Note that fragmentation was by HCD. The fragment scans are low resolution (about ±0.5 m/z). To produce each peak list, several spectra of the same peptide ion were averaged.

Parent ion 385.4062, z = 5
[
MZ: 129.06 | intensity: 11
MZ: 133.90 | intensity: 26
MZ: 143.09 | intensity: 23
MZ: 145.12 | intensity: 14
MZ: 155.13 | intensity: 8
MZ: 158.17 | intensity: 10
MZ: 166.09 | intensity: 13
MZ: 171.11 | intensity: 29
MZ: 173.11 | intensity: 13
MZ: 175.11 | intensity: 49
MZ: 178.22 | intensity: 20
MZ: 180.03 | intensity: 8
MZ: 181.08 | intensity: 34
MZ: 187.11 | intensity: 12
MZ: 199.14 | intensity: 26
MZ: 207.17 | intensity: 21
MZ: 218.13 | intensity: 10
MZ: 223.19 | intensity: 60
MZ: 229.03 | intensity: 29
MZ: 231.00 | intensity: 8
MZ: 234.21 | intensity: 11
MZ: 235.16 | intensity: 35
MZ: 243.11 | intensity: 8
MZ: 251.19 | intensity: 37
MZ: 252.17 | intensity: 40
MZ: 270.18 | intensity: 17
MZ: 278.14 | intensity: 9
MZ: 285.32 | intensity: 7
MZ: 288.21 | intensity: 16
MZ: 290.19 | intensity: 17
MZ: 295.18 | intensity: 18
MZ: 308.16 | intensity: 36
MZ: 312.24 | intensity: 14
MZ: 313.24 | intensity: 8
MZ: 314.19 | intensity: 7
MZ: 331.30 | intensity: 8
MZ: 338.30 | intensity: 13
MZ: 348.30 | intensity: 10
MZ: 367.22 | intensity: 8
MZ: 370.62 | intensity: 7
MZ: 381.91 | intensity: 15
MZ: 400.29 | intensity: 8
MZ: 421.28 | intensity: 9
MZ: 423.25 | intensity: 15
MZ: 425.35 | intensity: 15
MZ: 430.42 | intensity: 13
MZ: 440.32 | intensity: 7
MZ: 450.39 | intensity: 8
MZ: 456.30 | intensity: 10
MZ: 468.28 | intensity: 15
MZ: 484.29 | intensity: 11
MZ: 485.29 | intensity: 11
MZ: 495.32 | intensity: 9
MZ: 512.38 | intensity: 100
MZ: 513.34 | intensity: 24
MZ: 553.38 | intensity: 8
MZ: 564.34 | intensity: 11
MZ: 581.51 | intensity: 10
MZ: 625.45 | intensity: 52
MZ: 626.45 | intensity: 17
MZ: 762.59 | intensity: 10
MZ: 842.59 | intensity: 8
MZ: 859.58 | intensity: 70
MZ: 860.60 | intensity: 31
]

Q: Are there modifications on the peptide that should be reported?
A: The answer is yes: carbamidomethylation on C6.

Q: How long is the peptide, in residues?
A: It has 17 residues.

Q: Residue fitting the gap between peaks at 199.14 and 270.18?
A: A gap of 71.04 fits alanine (A), residue mass 71.04.

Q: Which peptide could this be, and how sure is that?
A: PTADVC(cam)GIHIPHISLHR - very strong, 99%

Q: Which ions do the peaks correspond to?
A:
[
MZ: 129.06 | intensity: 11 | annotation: ?
MZ: 133.90 | intensity: 26 | annotation: ?
MZ: 143.09 | intensity: 23 | annotation: ?
MZ: 145.12 | intensity: 14 | annotation: ?
MZ: 155.13 | intensity: 8 | annotation: ?
MZ: 158.17 | intensity: 10 | annotation: y1-NH3
MZ: 166.09 | intensity: 13 | annotation: ?
MZ: 171.11 | intensity: 29 | annotation: a2
MZ: 173.11 | intensity: 13 | annotation: ?
MZ: 175.11 | intensity: 49 | annotation: y1
MZ: 178.22 | intensity: 20 | annotation: ?
MZ: 180.03 | intensity: 8 | annotation: ?
MZ: 181.08 | intensity: 34 | annotation: b2-H2O
MZ: 187.11 | intensity: 12 | annotation: ?
MZ: 199.14 | intensity: 26 | annotation: b2
MZ: 207.17 | intensity: 21 | annotation: ?
MZ: 218.13 | intensity: 10 | annotation: ?
MZ: 223.19 | intensity: 60 | annotation: ?
MZ: 229.03 | intensity: 29 | annotation: ?
MZ: 231.00 | intensity: 8 | annotation: ?
MZ: 234.21 | intensity: 11 | annotation: ?
MZ: 235.16 | intensity: 35 | annotation: ?
MZ: 243.11 | intensity: 8 | annotation: ?
MZ: 251.19 | intensity: 37 | annotation: ?
MZ: 252.17 | intensity: 40 | annotation: b3-H2O
MZ: 270.18 | intensity: 17 | annotation: b3
MZ: 278.14 | intensity: 9 | annotation: ?
MZ: 285.32 | intensity: 7 | annotation: ?
MZ: 288.21 | intensity: 16 | annotation: ?
MZ: 290.19 | intensity: 17 | annotation: ?
MZ: 295.18 | intensity: 18 | annotation: y2-NH3
MZ: 308.16 | intensity: 36 | annotation: ?
MZ: 312.24 | intensity: 14 | annotation: y2
MZ: 313.24 | intensity: 8 | annotation: ?
MZ: 314.19 | intensity: 7 | annotation: ?
MZ: 331.30 | intensity: 8 | annotation: ?
MZ: 338.30 | intensity: 13 | annotation: ?
MZ: 348.30 | intensity: 10 | annotation: ?
MZ: 367.22 | intensity: 8 | annotation: b4-H2O
MZ: 370.62 | intensity: 7 | annotation: y9+++
MZ: 381.91 | intensity: 15 | annotation: ?
MZ: 400.29 | intensity: 8 | annotation: ?
MZ: 421.28 | intensity: 9 | annotation: ?
MZ: 423.25 | intensity: 15 | annotation: ?
MZ: 425.35 | intensity: 15 | annotation: y3
MZ: 430.42 | intensity: 13 | annotation: y7++
MZ: 440.32 | intensity: 7 | annotation: ?
MZ: 450.39 | intensity: 8 | annotation: ?
MZ: 456.30 | intensity: 10 | annotation: a5
MZ: 468.28 | intensity: 15 | annotation: ?
MZ: 484.29 | intensity: 11 | annotation: b5
MZ: 485.29 | intensity: 11 | annotation: ?
MZ: 495.32 | intensity: 9 | annotation: y4-NH3
MZ: 512.38 | intensity: 100 | annotation: y4
MZ: 513.34 | intensity: 24 | annotation: y4 iso1
MZ: 553.38 | intensity: 8 | annotation: ?
MZ: 564.34 | intensity: 11 | annotation: ?
MZ: 581.51 | intensity: 10 | annotation: b11++
MZ: 625.45 | intensity: 52 | annotation: y5
MZ: 626.45 | intensity: 17 | annotation: y5 iso1
MZ: 762.59 | intensity: 10 | annotation: y6
MZ: 842.59 | intensity: 8 | annotation: y7-NH3
MZ: 859.58 | intensity: 70 | annotation: y7
MZ: 860.60 | intensity: 31 | annotation: y7 iso1
]

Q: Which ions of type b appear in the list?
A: b2, b3, b5 and b11.

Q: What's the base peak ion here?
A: What appears at m/z 512.38 is y4, namely the last 4 residues (SLHR), charge 1+.

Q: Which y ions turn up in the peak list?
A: y1, y2, y3, y4, y5, y6, y7 and y9.